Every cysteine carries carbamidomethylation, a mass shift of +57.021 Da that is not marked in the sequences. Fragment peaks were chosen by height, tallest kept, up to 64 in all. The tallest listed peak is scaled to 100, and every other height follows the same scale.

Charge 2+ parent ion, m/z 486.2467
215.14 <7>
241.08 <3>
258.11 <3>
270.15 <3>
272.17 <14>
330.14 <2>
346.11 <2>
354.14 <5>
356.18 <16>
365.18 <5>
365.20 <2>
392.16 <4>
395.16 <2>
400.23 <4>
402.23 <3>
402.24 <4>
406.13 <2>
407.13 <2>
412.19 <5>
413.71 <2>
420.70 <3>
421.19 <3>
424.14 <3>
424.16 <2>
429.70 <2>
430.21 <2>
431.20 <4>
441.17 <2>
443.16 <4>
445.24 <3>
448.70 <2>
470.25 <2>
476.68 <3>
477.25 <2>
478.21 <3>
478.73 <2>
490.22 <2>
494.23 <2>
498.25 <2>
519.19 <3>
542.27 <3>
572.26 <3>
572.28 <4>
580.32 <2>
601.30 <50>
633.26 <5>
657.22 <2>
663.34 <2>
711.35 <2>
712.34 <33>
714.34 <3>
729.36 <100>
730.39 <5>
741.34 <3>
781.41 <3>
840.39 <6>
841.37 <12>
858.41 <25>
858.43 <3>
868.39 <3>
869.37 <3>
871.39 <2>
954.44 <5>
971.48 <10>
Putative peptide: LEQNSQPR (strong)
Modified residues: none
Chemical formula: C39H66N14O15
Calculated mass: 970.4832 Da
Precursor mass error: -4.5 ppm
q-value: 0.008
Source protein: C-C motif chemokine 9 (Ccl9, P51670)
Location: 111-118
Neutral mass: 970.479 Da
Order taken from the database: N4-S5, P7-R8
Ions assigned:
215.14 <7> (a2)
241.08 <3> (?)
258.11 <3> (int(EQ))
270.15 <3> (?)
272.17 <14> (y2)
330.14 <2> (int(QNS))
346.11 <2> (?)
354.14 <5> (?)
356.18 <16> (y6-H2O^2)
365.18 <5> (y6^2)
365.20 <2> (?)
392.16 <4> (?)
395.16 <2> (?)
400.23 <4> (y3)
402.23 <3> (?)
402.24 <4> (?)
406.13 <2> (?)
407.13 <2> (?)
412.19 <5> (?)
413.71 <2> (?)
420.70 <3> (y7-H2O^2)
421.19 <3> (y7-NH3^2)
424.14 <3> (?)
424.16 <2> (?)
429.70 <2> (y7^2)
430.21 <2> (y7^2 isotope)
431.20 <4> (?)
441.17 <2> (?)
443.16 <4> (?)
445.24 <3> (?)
448.70 <2> (?)
470.25 <2> (?)
476.68 <3> (?)
477.25 <2> (prec-H2O^2)
478.21 <3> (?)
478.73 <2> (?)
490.22 <2> (?)
494.23 <2> (?)
498.25 <2> (?)
519.19 <3> (?)
542.27 <3> (?)
572.26 <3> (b5)
572.28 <4> (?)
580.32 <2> (?)
601.30 <50> (y5)
633.26 <5> (?)
657.22 <2> (?)
663.34 <2> (?)
711.35 <2> (y6-H2O)
712.34 <33> (y6-NH3)
714.34 <3> (?)
729.36 <100> (y6)
730.39 <5> (?)
741.34 <3> (?)
781.41 <3> (?)
840.39 <6> (y7-H2O)
841.37 <12> (y7-NH3)
858.41 <25> (y7)
858.43 <3> (?)
868.39 <3> (?)
869.37 <3> (?)
871.39 <2> (?)
954.44 <5> (?)
971.48 <10> (prec)

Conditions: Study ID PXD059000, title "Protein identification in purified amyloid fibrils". organism=Mus musculus. Experimental condition: health: AL amyloidosis; material: heart; extract: purified amyloid fibrils. The peptides result from digestion with trypsin. Acquisition was done on timsTOF Pro 2.